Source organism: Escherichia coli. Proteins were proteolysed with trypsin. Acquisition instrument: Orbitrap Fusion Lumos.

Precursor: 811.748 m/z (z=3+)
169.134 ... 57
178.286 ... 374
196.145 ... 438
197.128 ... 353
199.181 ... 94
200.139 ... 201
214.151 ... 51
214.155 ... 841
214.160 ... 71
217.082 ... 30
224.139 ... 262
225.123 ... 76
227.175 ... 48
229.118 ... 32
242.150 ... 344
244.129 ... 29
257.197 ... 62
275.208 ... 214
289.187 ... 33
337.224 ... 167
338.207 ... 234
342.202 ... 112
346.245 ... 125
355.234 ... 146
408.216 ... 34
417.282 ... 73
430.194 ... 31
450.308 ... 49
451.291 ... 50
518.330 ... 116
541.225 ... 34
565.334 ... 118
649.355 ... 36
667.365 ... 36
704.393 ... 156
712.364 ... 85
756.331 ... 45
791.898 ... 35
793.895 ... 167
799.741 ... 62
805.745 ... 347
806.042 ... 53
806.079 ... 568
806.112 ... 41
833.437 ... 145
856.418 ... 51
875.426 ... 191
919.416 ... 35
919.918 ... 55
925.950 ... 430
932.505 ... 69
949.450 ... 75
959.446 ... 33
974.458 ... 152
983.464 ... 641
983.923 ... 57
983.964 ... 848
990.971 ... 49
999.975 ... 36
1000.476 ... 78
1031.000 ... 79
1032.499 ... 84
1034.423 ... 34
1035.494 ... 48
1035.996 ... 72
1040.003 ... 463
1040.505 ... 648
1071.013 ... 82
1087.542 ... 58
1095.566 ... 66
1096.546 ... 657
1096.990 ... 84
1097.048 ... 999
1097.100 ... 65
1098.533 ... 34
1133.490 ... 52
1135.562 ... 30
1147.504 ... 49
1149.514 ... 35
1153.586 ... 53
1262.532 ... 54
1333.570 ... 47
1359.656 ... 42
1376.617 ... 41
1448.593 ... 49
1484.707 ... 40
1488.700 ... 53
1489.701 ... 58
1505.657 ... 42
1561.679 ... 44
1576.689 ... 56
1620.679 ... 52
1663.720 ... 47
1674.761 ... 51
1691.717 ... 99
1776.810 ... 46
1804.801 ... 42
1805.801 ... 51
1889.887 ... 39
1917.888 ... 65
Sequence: QILLDTYYGRDYVEGETAAKK
Reliability: confident
Modifications: none | Monoisotopic mass: 2432.2224 Da | Intensity explained: 76% | Bonds covered: 15 of 20 | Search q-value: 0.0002 | Organism: Escherichia coli | Observed mass: 2432.222 Da | Order taken from the database: Q1-I2, G9-D11, G15-E16
Annotated peaks: 275.208 [y_2] | 346.245 [y_3] | 417.282 [y_4] | 518.330 [y_5] | 704.393 [y_7] | 833.437 [y_8] | 932.505 [y_9] | 1095.566 [y_10] | 712.364 [y_13++] | 793.895 [y_14++] | 875.426 [y_15++] | 925.950 [y_16++] | 983.464 [y_17++] | 1040.003 [y_18++] | 1096.546 [y_19++] | 242.150 [b_2] | 355.234 [b_3] | 257.197 [y_2-H2O] | 408.216 [y_8-H2O++] | 974.458 [y_17-H2O++] | 1031.000 [y_18-H2O++] | 1087.542 [y_19-H2O++] | 224.139 [b_2-H2O] | 225.123 [b_2-NH3] | 337.224 [b_3-H2O] | 338.207 [b_3-NH3] | 450.308 [b_4-H2O] | 451.291 [b_4-NH3] | 565.334 [b_5-H2O] | 667.365 [b_6-NH3] | 1484.707 [b_12-NH3] | 791.898 [b_13-H2O++] | 856.418 [b_14-H2O++] | 949.450 [b_16-H2O++] | 999.975 [b_17-H2O++] | 1000.476 [b_17-NH3++] | 1035.494 [b_18-H2O++] | 1035.996 [b_18-NH3++] | 1071.013 [b_19-H2O++] | 1135.562 [b_20-NH3++] | 214.155 [a_2] | 805.745 [parent-H2O+++] | 806.079 [parent-NH3+++] | 199.181 [IL-CO internal] | 200.139 [AK internal] | 217.082 [DT internal] | 227.175 [IL internal] | 229.118 [LD internal] | 244.129 [TAA internal] | 342.202 [LLD internal] | 983.964 [y_17++ iso1] | 1040.505 [y_18++ iso1] | 1097.048 [y_19++ iso1]